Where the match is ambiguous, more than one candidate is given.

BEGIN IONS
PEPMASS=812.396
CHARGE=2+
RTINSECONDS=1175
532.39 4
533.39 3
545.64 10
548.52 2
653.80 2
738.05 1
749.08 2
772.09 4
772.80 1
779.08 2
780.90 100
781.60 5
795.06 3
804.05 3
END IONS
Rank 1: [+42.0106]-M[+15.9949]ETDLNSQDRK[+229.1629]
Estimated confidence: 90%
Not ruled out: -
Chemical formula: C62[13C]4H111N18[15N]O26S | Calculated monoisotopic mass: 1622.7773 Da | Share of listed intensity explained: 10% | Bonds covered: 2 of 10 | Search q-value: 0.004 | Precursor neutral mass: 1622.777 Da
Ion assignments: y2 (532.39), y7^2 (545.64)

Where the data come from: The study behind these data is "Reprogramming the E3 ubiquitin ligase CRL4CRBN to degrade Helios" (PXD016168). Source organism: Homo sapiens. Sample details: run type: fraction series; strain: Jurkat; material: cells; health: T-cell acute lymphoblastic leukemia cell line; time: 4 hours; tmt channels: vehicle (DMSO) x3, ALV1 1 µM, ALV2 1 µM; fraction: 23. The proteins were cleaved with trypsin. The fragmentation method was CID, and the measurements were made on Orbitrap Fusion Lumos. Expect fragment mass errors of up to 0.5 m/z.